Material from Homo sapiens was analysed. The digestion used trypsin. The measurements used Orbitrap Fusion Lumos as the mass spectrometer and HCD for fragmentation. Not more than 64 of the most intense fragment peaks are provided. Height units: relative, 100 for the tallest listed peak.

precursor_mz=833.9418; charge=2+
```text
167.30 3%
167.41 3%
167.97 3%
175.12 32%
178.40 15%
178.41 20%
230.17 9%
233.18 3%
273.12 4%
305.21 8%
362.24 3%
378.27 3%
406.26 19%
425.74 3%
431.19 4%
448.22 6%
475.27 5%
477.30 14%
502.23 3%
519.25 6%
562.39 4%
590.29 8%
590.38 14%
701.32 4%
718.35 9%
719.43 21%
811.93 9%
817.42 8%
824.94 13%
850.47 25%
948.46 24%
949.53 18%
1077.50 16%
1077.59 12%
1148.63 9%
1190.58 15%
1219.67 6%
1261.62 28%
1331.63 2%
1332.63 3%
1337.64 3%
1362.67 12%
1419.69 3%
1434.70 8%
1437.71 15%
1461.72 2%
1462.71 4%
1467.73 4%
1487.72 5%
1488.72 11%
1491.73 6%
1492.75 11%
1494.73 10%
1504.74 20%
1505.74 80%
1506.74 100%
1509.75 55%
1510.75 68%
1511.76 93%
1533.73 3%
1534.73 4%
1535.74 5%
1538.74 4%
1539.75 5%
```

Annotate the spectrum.
175.12 -> y1, 448.22 -> y4, 519.25 -> y5, 590.29 -> y6, 718.35 -> y7, 817.42 -> y8, 948.46 -> y9, 1077.50 -> y10, 1190.58 -> y11, 1261.62 -> y12, 406.26 -> b1, 477.30 -> b2, 590.38 -> b3, 719.43 -> b4, 850.47 -> b5, 949.53 -> b6, 1077.59 -> b7, 1148.63 -> b8, 1219.67 -> b9, 273.12 -> y2-NH3, 431.19 -> y4-NH3, 502.23 -> y5-NH3, 701.32 -> y7-NH3, 378.27 -> a1, 562.39 -> a3, 824.94 -> precursor-H2O^2+, 305.21 -> intact tag

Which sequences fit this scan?
(+304.21)-TALEMVQAAGTDR
Confidence in the match: firm, 99%